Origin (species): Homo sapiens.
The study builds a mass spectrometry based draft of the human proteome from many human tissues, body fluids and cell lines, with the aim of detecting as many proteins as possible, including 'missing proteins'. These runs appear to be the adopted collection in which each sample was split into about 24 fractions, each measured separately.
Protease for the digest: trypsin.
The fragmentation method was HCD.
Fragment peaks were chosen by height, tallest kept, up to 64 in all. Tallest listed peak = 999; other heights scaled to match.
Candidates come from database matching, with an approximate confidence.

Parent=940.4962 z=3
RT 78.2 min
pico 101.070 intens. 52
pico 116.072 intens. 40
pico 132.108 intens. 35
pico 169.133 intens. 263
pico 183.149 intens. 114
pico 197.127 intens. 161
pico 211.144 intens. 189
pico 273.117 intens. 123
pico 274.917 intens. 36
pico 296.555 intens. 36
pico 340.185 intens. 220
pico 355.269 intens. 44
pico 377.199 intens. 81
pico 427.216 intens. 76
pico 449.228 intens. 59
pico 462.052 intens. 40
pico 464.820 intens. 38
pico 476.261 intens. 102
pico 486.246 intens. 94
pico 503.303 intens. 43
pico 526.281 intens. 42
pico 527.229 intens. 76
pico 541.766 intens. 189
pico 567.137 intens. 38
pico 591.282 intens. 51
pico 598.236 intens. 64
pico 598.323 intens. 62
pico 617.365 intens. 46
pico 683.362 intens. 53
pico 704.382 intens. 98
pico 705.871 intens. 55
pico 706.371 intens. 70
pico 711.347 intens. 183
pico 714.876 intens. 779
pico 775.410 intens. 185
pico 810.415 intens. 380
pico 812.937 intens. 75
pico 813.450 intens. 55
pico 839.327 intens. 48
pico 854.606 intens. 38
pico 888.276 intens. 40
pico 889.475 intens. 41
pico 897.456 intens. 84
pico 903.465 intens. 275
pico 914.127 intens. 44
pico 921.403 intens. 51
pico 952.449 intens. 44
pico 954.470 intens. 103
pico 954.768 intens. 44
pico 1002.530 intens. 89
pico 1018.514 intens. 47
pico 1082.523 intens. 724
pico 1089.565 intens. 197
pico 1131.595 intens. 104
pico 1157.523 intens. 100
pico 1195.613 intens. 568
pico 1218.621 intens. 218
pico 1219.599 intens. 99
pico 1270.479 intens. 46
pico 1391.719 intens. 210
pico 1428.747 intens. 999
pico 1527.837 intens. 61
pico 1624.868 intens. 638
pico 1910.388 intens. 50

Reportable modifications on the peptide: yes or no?
Yes, it has oxidation on M1.

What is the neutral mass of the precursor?
2818.467 Da, obtained as 3 × (m/z − 1.00728).

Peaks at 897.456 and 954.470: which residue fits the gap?
They sit 57.014 apart, and that matches glycine (G) (residue mass 57.021).

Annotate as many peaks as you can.
101.070 [immonium Q], 183.149 [int(IP-CO)], 197.127 [b2-CH4SO], 211.144 [int(IP)], 273.117 [int(SGQ)], 340.185 [int(PLE)], 377.199 [y3], 427.216 [int(PLES)], 449.228 [b8++], 476.261 [y4], 527.229 [b4], 541.766 [b10++], 591.282 [y5], 704.382 [y6], 705.871 [y13-H2O++], 706.371 [y13-NH3++], 711.347 [b6], 714.876 [y13++], 775.410 [y7], 810.415 [b7], 812.937 [y15++], 897.456 [b8], 903.465 [y8], 954.470 [b9], 1002.530 [y9], 1082.523 [b10], 1089.565 [y10], 1195.613 [b11], 1218.621 [y11], 1391.719 [b13], 1428.747 [y13], 1527.837 [y14], 1624.868 [y15]

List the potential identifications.
M[Oxidation]LHEALVSGQIPVPLESVQALDVAMR
Confidence: high, 99%

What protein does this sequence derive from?
Protein argonaute-1 (AGO1, Q9UL18), residues 140 to 165.

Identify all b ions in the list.
b4, b6, b7, b8, b9, b10, b11 and b13.

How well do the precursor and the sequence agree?
Compared with the calculated m/z (940.4980), the error amounts to -1.9 ppm.

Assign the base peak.
m/z 1428.747 is y13: the last 13 residues (PLESVQALDVAMR), charge 1+.